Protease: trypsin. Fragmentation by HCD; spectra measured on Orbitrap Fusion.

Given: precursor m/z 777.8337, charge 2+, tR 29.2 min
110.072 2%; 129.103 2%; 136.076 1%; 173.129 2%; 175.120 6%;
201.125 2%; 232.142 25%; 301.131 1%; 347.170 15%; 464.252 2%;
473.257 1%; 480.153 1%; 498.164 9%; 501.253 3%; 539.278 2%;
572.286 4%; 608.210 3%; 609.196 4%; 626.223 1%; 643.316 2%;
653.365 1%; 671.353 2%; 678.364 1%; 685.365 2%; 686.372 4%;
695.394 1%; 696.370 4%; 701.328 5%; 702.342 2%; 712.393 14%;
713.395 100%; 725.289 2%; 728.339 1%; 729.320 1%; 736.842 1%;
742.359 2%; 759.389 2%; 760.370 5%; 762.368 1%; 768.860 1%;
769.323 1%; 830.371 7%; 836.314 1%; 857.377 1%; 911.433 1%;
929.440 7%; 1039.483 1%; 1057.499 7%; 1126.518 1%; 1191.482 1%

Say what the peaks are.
[(175.120, "y1 +R"), (232.142, "y2 +G"), (347.170, "y3 +D"), (498.164, "y4 +C[Trioxidation]"), (626.223, "y5 +Q"), (725.289, "y6 +V"), (1191.482, "y10"), (201.125, "b2 +TV"), (501.253, "b4 +YH"), (572.286, "b5 +A"), (701.328, "b6 +E"), (830.371, "b7 +E"), (929.440, "b8 +V"), (1057.499, "b9 +Q"), (480.153, "y4-H2O"), (608.210, "y5-H2O"), (609.196, "y5-NH3"), (911.433, "b8-H2O"), (1039.483, "b9-H2O"), (173.129, "a2"), (473.257, "a4"), (769.323, "precursor-NH3^2"), (301.131, "internal YH"), (110.072, "Imm-H"), (136.076, "Imm-Y")]

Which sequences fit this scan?
TVYHAEEVQC[Trioxidation]DGR (prob. 90%)

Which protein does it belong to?
Cysteine and glycine-rich protein 2 (CSRP2, Q16527), residues 16 to 28.

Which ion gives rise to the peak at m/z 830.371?
m/z 830.371 corresponds to b7, i.e. the first 7 residues (TVYHAEE), charge 1+.

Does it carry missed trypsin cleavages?
None.